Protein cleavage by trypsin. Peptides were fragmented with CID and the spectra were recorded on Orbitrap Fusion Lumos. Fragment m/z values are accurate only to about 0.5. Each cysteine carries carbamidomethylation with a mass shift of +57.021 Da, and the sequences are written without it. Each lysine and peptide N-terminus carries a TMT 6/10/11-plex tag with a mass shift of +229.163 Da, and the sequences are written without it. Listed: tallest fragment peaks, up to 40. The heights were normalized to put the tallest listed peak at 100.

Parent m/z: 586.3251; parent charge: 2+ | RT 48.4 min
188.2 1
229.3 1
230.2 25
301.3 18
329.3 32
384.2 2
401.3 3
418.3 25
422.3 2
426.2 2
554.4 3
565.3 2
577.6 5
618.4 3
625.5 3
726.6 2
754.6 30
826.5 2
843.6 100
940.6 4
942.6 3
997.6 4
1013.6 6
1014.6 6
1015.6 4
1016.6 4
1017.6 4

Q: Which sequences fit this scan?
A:
#1 VPQAEWGR - 99%

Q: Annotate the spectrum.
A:
m/z 301.3: a1
m/z 329.3: b1
m/z 401.3: y3-NH3
m/z 418.3: y3
m/z 554.4: b3
m/z 577.6: parent-H2O++
m/z 618.4: y5
m/z 625.5: b4
m/z 726.6: a5
m/z 754.6: b5
m/z 826.5: y7-NH3
m/z 843.6: y7
m/z 940.6: b6
m/z 997.6: b7

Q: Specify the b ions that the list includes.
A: b1, b3, b4, b5, b6 and b7.

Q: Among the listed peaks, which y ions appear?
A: y3, y5 and y7.

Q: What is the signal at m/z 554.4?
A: At m/z 554.4: b3, corresponding to the first 3 residues (VPQ), charge 1+.

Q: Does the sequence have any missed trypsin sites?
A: None present.